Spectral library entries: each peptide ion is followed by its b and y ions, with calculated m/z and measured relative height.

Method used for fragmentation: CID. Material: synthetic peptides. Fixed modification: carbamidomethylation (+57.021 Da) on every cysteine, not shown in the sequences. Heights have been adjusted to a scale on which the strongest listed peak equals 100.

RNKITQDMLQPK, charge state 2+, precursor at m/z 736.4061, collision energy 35
{244.166, 32} [y2]
{271.151, 10} [b2]
{371.222, 20} [b6++]
{372.224, 4} [y3]
{399.246, 21} [b3]
{480.745, 2} [y8++]
{485.308, 8} [y4]
{494.256, 5} [b8++]
{512.330, 33} [b4]
{537.287, 17} [y9++]
{550.798, 3} [b9++]
{601.334, 100} [y10++]
{613.378, 7} [b5]
{614.827, 3} [b10++]
{616.349, 1} [y5]
{658.356, 89} [y11++]
{663.353, 9} [b11++]
{856.464, 2} [b7]
{859.434, 3} [y7]
{960.482, 72} [y8]
{1073.566, 33} [y9]
{1201.661, 2} [y10]
{1228.647, 7} [b10]
{1325.699, 11} [b11]

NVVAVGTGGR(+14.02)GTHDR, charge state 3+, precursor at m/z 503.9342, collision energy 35
{214.119, 13} [b2]
{313.187, 10} [b3]
{384.224, 5} [b4]
{435.220, 2} [y8++]
{483.293, 5} [b5]
{485.744, 3} [y9++]
{491.775, 3} [b11++]
{514.255, 19} [y10++]
{563.789, 10} [y11++]
{599.308, 49} [y12++]
{641.362, 1} [b7]
{648.842, 100} [y13++]

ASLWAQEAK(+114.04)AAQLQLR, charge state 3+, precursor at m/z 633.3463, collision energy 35
{272.160, 7} [b3]
{288.203, 57} [y2]
{329.206, 8} [y5++]
{364.724, 4} [y6++]
{400.243, 8} [y7++]
{416.262, 30} [y3]
{458.240, 21} [b4]
{521.312, 58} [y8++]
{529.346, 58} [y4]
{550.280, 11} [b9++]
{556.830, 29} [y9++]
{585.799, 48} [b10++]
{621.352, 55} [y10++]
{657.404, 54} [y5]
{685.347, 76} [b12++]
{720.900, 72} [y12++]
{728.441, 31} [y6]
{741.889, 20} [b13++]
{786.378, 11} [b7]
{799.478, 33} [y7]
{805.918, 12} [b14++]
{813.939, 100} [y13++]
{857.415, 15} [b8]
{862.460, 12} [b15++]
{870.481, 22} [y14++]
{913.997, 6} [y15++]
{1041.616, 7} [y8]
{1099.553, 5} [b9]
{1112.653, 2} [y9]
{1170.590, 6} [b10]
{1241.696, 2} [y10]

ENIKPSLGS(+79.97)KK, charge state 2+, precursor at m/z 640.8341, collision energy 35
{244.093, 19} [b2]
{275.208, 2} [y2]
{357.177, 27} [b3]
{442.206, 2} [y3]
{462.749, 12} [y8++]
{485.272, 10} [b4]
{503.734, 5} [b9++]
{519.291, 16} [y9++]
{567.781, 20} [b10++]
{576.313, 41} [y10++]
{582.325, 51} [b5]
{612.312, 4} [y5]
{699.344, 42} [y6]
{782.441, 1} [b7]
{796.396, 100} [y7]
{924.491, 18} [y8]
{1037.575, 9} [y9]
{1134.555, 16} [b10]
{1151.618, 1} [y10]

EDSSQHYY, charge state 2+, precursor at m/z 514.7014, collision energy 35
{182.081, 54} [y1]
{245.077, 6} [b2]
{332.109, 5} [b3]
{345.145, 25} [y2]
{349.151, 6} [y5++]
{392.667, 27} [y6++]
{419.141, 1} [b4]
{424.164, 41} [b7++]
{450.180, 1} [y7++]
{482.203, 100} [y3]
{547.199, 2} [b5]
{610.262, 39} [y4]
{684.258, 8} [b6]
{697.294, 27} [y5]
{784.326, 19} [y6]
{847.322, 46} [b7]
{899.353, 1} [y7]

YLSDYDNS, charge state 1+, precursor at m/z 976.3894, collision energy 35
{335.120, 3} [y3]
{364.187, 4} [b3]
{479.214, 25} [b4]
{498.183, 12} [y4]
{613.210, 8} [y5]
{642.277, 56} [b5]
{700.242, 45} [y6]
{757.304, 100} [b6]
{813.326, 3} [y7]
{871.347, 67} [b7]

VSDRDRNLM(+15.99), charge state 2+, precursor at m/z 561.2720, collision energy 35
{410.708, 88} [y6++]
{422.207, 38} [b7++]
{468.222, 25} [y7++]
{478.749, 100} [b8++]
{511.738, 25} [y8++]
{549.281, 50} [y4]
{573.263, 75} [b5]

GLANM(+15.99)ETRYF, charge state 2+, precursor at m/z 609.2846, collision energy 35
{329.150, 3} [y2]
{445.213, 1} [b8++]
{485.251, 4} [y3]
{488.713, 12} [y7++]
{503.228, 42} [b5]
{524.232, 8} [y8++]
{526.745, 7} [b9++]
{580.774, 2} [y9++]
{586.298, 4} [y4]
{715.341, 100} [y5]
{889.420, 5} [b8]
{976.419, 2} [y7]

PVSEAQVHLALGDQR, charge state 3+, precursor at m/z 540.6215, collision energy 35
{197.128, 7} [b2]
{284.160, 1} [b3]
{303.178, 40} [y2]
{413.203, 2} [b4]
{418.204, 1} [y3]
{424.717, 14} [b8++]
{455.249, 3} [y8++]
{475.226, 8} [y4]
{481.259, 9} [b9++]
{484.240, 2} [b5]
{504.783, 2} [y9++]
{516.777, 6} [b10++]
{568.812, 2} [y10++]
{573.319, 7} [b11++]
{588.310, 8} [y5]
{601.830, 1} [b12++]
{604.331, 13} [y11++]
{612.299, 2} [b6]
{659.347, 46} [y6]
{668.852, 5} [y12++]
{711.367, 5} [b7]
{712.368, 100} [y13++]
{761.902, 18} [y14++]
{772.431, 7} [y7]
{848.426, 2} [b8]
{909.490, 4} [y8]

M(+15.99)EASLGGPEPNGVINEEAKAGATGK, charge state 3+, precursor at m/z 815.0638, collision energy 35
{277.085, 3} [b2]
{348.122, 7} [b3]
{416.730, 3} [y9++]
{435.154, 2} [b4]
{538.273, 2} [y11++]
{548.238, 3} [b5]
{594.815, 2} [y12++]
{605.260, 3} [b6]
{632.373, 2} [y7]
{644.349, 3} [y13++]
{662.281, 3} [b7]
{672.859, 2} [y14++]
{703.410, 2} [y8]
{729.881, 1} [y15++]
{759.334, 2} [b8]
{778.407, 18} [y16++]
{832.452, 1} [y9]
{842.929, 1} [y17++]
{888.377, 2} [b9]
{891.455, 34} [y18++]
{919.966, 37} [y19++]
{948.477, 100} [y20++]
{1005.019, 23} [y21++]
{1005.975, 6} [b20++]
{1048.535, 38} [y22++]
{1075.538, 3} [y11]
{1084.053, 17} [y23++]
{1149.039, 2} [b24++]
{1188.622, 2} [y12]

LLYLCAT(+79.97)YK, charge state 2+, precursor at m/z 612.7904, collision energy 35
{227.175, 26} [b2]
{310.176, 6} [y2]
{390.239, 23} [b3]
{418.175, 1} [y6++]
{491.190, 12} [y3]
{499.706, 47} [y7++]
{503.323, 8} [b4]
{556.248, 9} [y8++]
{562.227, 12} [y4]
{663.353, 5} [b5]
{722.258, 31} [y5]
{734.391, 10} [b6]
{835.342, 42} [y6]
{998.405, 100} [y7]
{1078.468, 2} [b8]
{1111.489, 3} [y8]

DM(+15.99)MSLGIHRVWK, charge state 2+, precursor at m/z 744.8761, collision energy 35
{263.070, 4} [b2]
{333.192, 7} [y2]
{394.110, 3} [b3]
{432.261, 6} [y3]
{448.267, 2} [y7++]
{451.199, 2} [b8++]
{481.142, 5} [b4]
{504.809, 3} [y8++]
{529.250, 7} [b9++]
{548.325, 6} [y9++]
{578.784, 12} [b10++]
{588.362, 10} [y4]
{594.226, 5} [b5]
{613.845, 33} [y10++]
{651.248, 7} [b6]
{671.823, 29} [b11++]
{687.363, 100} [y11++]
{725.421, 28} [y5]
{764.332, 2} [b7]
{838.505, 9} [y6]
{895.526, 23} [y7]
{901.391, 7} [b8]
{1008.610, 7} [y8]
{1057.492, 9} [b9]
{1095.642, 7} [y9]
{1156.560, 14} [b10]
{1226.683, 6} [y10]
{1342.640, 6} [b11]

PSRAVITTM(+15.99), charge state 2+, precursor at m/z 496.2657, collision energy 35
{166.053, 37} [y1]
{185.092, 4} [b2]
{267.101, 38} [y2]
{312.695, 3} [b6++]
{341.193, 4} [b3]
{363.219, 2} [b7++]
{368.149, 37} [y3]
{404.223, 4} [y7++]
{412.230, 4} [b4]
{413.743, 8} [b8++]
{447.739, 9} [y8++]
{481.233, 21} [y4]
{511.299, 39} [b5]
{580.301, 2} [y5]
{624.383, 100} [b6]
{725.430, 39} [b7]
{807.439, 2} [y7]
{826.478, 46} [b8]
{894.471, 2} [y8]

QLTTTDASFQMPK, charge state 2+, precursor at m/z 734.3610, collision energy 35
{242.150, 14} [b2]
{244.166, 38} [y2]
{343.198, 10} [b3]
{375.206, 48} [y3]
{444.245, 10} [b4]
{503.265, 29} [y4]
{512.742, 24} [y9++]
{545.293, 19} [b5]
{563.266, 14} [y10++]
{613.790, 29} [y11++]
{650.333, 57} [y5]
{660.320, 43} [b6]
{670.332, 86} [y12++]
{808.402, 71} [y7]
{818.389, 10} [b8]
{923.429, 100} [y8]
{965.457, 10} [b9]
{1024.477, 67} [y9]
{1093.516, 29} [b10]
{1125.525, 43} [y10]
{1224.557, 33} [b11]
{1226.572, 86} [y11]
{1321.609, 19} [b12]
{1339.656, 5} [y12]